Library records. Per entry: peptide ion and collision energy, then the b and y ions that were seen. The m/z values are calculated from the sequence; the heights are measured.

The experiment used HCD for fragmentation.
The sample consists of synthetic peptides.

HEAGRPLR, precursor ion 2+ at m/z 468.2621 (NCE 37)
175.119	100	y1
267.109	64	b2
335.211	63	y6^2
385.256	43	y3
669.415	15	y6
798.458	16	y7

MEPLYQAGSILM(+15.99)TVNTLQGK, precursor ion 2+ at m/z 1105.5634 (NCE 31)
147.113	13	y1
204.134	34	y2
261.090	57	b2
332.193	45	y3
358.143	37	b3
445.277	12	y4
471.227	33	b4
546.325	35	y5
634.291	21	b5
660.367	84	y6
759.436	15	y7
762.349	18	b6
860.484	68	y8
975.522	69	y18^2
1007.519	35	y9
1120.603	60	y10
1320.719	19	y12
1377.741	100	y13
1448.778	79	y14
1576.836	21	y15

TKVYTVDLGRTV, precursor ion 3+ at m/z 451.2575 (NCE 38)
118.086	4	y1
219.134	12	y2
230.150	18	b2
297.168	2	b5^2
329.218	16	b3
375.235	4	y3
432.257	100	y4
492.282	12	b4
545.341	70	y5
593.329	12	b5
660.367	85	y6
692.398	2	b6
759.436	6	y7
807.425	2	b7
860.484	2	y8

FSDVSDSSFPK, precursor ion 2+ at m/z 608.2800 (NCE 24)
147.113	34	y1
235.108	39	b2
244.166	41	y2
350.135	40	b3
449.203	15	b4
680.325	24	y6
767.357	100	y7
866.425	30	y8
981.452	80	y9
1068.484	43	y10

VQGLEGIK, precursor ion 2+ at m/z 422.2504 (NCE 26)
147.113	4	y1
228.134	25	b2
260.197	1	y2
285.156	2	b3
317.218	8	y3
372.716	10	y7^2
398.240	1	b4
446.261	4	y4
559.345	2	y5
616.366	100	y6
697.388	1	b7
744.425	24	y7

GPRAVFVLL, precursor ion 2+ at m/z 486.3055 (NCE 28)
132.102	19	y1
245.186	31	y2
314.682	3	b6^2
364.216	6	b7^2
420.758	2	b8^2
481.288	6	b5
628.357	30	b6
727.425	100	b7
840.509	30	b8

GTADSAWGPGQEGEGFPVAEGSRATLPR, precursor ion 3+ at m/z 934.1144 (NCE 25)
159.076	2	b2
175.119	1	y1
272.172	2	y2
345.140	5	b4
385.256	1	y3
429.251	3	y8^2
432.173	2	b5
493.773	1	y9^2
503.210	9	b6
529.291	3	y10^2
557.341	1	y5
578.825	1	y11^2
627.352	10	y12^2
689.289	8	b7
700.886	1	y13^2
729.397	9	y14^2
746.310	6	b8
793.918	2	y15^2
822.429	15	y16^2
843.363	1	b9
857.495	1	y8
886.950	12	y17^2
900.385	1	b10
950.979	3	y18^2
979.490	5	y19^2
1028.016	59	y20^2
1056.527	100	y21^2
1149.567	34	y22^2
1157.486	1	b12
1185.085	7	y23^2
1228.601	4	y24^2
1286.115	2	y25^2
1321.633	1	y26^2
1547.640	1	b16

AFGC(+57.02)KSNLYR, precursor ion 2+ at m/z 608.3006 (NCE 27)
175.119	14	y1
219.113	17	b2
276.134	8	b3
338.182	8	y2
390.722	4	y6^2
436.165	8	b4
451.266	4	y3
470.737	20	y7^2
499.248	100	y8^2
564.260	6	b5
565.309	9	y4
572.782	61	y9^2
651.292	3	b6
652.341	55	y5
765.335	2	b7
780.436	30	y6
878.419	5	b8
940.467	10	y7
997.488	47	y8
1041.482	6	b9
1144.557	1	y9

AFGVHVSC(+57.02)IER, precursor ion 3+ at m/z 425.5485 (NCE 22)
175.119	1	y1
219.113	8	b2
304.162	2	y2
332.658	1	y5^2
349.685	1	b7^2
382.192	1	y6^2
417.246	2	y3
450.721	21	y7^2
500.256	2	y8^2
528.766	100	y9^2
577.276	2	y4
602.301	34	y10^2
664.308	11	y5
763.377	8	y6
858.393	1	b8
900.436	2	y7

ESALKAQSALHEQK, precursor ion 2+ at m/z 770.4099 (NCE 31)
147.113	4	y1
217.082	5	b2
275.171	22	y2
288.119	64	b3
401.203	18	b4
404.214	15	y3
506.265	3	y9^2
529.298	6	b5
541.273	40	y4
568.807	8	b11^2
570.312	30	y10^2
600.335	23	b6
626.854	19	y11^2
633.328	23	b12^2
654.357	17	y5
662.373	19	y12^2
697.357	34	b13^2
705.889	16	y13^2
725.394	10	y6
728.394	9	b7
812.426	35	y7
815.426	2	b8
886.463	5	b9
940.485	29	y8
999.547	10	b10
1011.522	100	y9
1136.606	17	b11
1139.617	41	y10
1252.701	6	y11
1265.648	19	b12
1323.738	3	y12
1393.707	2	b13

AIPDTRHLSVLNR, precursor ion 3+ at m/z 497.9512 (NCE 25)
175.119	1	y1
185.128	7	b2
351.219	1	y6^2
402.246	1	y3
419.748	1	y7^2
501.314	1	y4
548.323	17	y9^2
588.346	3	y5
605.836	4	y10^2
654.357	100	b6
654.363	100	y11^2
701.430	1	y6

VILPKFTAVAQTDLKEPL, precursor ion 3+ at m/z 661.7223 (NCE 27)
132.102	34	y1
213.160	79	b2
229.155	100	y2
300.192	3	y5^2
326.244	22	b3
358.197	7	y3
408.229	4	y7^2
435.776	5	b8^2
472.258	8	y8^2
485.310	9	b9^2
507.777	2	y9^2
520.829	6	b10^2
599.376	14	y5
635.382	7	b12^2
643.354	17	y12^2
714.403	21	y6
749.437	3	b14^2
799.508	3	b7
815.451	24	y7
829.462	17	y15^2
870.545	32	b8
878.006	34	b16^2
886.004	11	y16^2
943.509	9	y8
969.613	20	b9
1014.547	9	y9
1040.650	10	b10